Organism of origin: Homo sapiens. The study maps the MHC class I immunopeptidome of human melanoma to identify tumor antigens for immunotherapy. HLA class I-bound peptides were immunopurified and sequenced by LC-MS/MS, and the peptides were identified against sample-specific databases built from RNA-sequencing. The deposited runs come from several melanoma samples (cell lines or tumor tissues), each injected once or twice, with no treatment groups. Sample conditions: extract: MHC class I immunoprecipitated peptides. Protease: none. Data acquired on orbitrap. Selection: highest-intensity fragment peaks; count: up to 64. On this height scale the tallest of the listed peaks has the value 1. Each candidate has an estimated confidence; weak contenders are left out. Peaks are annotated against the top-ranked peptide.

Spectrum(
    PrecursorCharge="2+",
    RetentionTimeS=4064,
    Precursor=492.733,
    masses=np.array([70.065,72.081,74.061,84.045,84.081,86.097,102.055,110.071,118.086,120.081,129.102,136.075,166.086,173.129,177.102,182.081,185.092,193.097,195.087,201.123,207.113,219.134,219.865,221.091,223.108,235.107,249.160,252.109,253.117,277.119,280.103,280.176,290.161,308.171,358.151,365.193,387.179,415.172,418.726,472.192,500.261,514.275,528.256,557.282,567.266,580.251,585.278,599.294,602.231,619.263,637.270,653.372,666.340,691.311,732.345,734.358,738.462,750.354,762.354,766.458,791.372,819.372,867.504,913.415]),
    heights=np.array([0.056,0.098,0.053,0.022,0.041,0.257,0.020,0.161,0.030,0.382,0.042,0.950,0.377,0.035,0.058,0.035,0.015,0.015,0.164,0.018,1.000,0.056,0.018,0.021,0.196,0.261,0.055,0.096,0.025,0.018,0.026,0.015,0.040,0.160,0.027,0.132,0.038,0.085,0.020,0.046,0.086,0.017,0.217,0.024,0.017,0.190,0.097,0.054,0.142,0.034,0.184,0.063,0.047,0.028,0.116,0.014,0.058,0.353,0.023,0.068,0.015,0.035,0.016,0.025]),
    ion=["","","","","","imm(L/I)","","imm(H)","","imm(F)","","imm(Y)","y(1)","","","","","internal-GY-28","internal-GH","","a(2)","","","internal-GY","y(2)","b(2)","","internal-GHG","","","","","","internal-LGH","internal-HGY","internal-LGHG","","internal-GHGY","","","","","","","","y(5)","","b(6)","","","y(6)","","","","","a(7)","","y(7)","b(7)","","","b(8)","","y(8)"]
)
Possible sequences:
1) AYLGHGYGF [confident]
Theoretical neutral mass: 983.4501 Da
Share of listed intensity explained: 73%
Backbone bonds with an ion: 7 of 8
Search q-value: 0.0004
Species: Homo sapiens